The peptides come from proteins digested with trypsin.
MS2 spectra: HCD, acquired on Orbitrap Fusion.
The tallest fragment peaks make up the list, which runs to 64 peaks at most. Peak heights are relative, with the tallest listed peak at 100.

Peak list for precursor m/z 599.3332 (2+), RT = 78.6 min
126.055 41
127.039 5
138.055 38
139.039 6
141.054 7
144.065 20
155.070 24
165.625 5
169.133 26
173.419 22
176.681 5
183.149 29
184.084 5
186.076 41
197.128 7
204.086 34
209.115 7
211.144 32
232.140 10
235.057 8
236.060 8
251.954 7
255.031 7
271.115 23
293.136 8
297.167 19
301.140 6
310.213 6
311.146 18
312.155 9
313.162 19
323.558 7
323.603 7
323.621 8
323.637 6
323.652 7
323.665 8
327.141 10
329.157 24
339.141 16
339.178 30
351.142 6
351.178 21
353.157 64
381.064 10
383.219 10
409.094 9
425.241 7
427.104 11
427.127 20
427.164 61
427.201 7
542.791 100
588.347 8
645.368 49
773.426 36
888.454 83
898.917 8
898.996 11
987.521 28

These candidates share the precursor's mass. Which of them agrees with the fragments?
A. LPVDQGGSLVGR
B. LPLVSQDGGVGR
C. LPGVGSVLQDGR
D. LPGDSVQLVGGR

Which one? A, LPVDQGGSLVGR. b and y ions matched to peaks: 10 for A, 4 for B, 4 for C and 4 for D.

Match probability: 99%
Assignments: y11²⁺ (542.791), y9 (888.454), y7 (645.368), y8 (773.426), b2 (211.144), a2 (183.149), y10 (987.521), y2 (232.140), int. PVD (312.155), y6 (588.347), b4 (425.241), b3 (310.213)